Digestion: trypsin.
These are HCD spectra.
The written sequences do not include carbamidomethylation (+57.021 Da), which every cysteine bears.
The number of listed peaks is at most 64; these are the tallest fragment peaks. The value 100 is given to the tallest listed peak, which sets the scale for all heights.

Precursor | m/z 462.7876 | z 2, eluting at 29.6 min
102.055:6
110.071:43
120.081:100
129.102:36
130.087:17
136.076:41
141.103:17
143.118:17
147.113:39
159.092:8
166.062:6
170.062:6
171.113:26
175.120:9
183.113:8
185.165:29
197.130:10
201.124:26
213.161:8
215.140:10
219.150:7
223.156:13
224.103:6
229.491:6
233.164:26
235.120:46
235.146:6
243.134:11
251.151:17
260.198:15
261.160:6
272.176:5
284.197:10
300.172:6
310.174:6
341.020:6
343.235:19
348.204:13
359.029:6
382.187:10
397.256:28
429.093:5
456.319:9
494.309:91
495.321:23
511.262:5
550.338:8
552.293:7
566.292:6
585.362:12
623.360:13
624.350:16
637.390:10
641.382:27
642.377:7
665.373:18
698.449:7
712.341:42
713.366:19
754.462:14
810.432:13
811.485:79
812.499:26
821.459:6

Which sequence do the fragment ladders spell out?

With m/z 462.7876 and charge 2+, the precursor has a neutral mass of 923.561 Da.

With water plus a proton (19.018) as the starting point, the y ladder from the C-terminus reads:
y1 147.113: +128.095 = K
y2 260.198: +113.085 = L/I
y3 397.256: +137.058 = H
y4 494.309: +97.053 = P
y5 641.382: +147.073 = F
y6 754.462: +113.080 = L/I
y7 811.485: +57.023 = G
Gap between the last y ion and the whole peptide (MH+): 113.08 = L/I

b fragments, read from the N-terminus, starting with one proton (1.007):
b2 171.113: +170.106 = possibly A + V, or G + L/I (order not shown)
b3 284.197: +113.084 = L/I
b ion 665.373: +381.176 = residues left unassigned
Beyond the last b ion, up to the whole peptide (MH+, less water): 241.18 = possibly K + L/I (order not shown)

LGLFPHIK, calculated mass 923.559 Da, is the peptide that was matched. Telling L from I takes more than these masses.

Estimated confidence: 0.99
Explained peaks: 120.081 [imm F]; 494.309 [y4]; 811.485 [y7]; 235.120 [PH internal]; 110.071 [imm H]; 147.113 [y1]; 129.102 [y1-H2O]; 397.256 [y3]; 641.382 [y5]; 171.113 [b2]; 233.164 [LF-CO internal]; 665.373 [b6]; 130.087 [y1-NH3]; 251.151 [HI internal]; 143.118 [a2]; 624.350 [y5-NH3]; 260.198 [y2]; 754.462 [y6]; 348.204 [PHI internal]; 223.156 [HI-CO internal]; 382.187 [FPH internal]; 284.197 [b3]; 261.160 [LF internal]
Likely interfering peptide: EVIELPVK (2+), giving 343.235 [y3]; 456.319 [y4]; 585.362 [y5]; 698.449 [y6]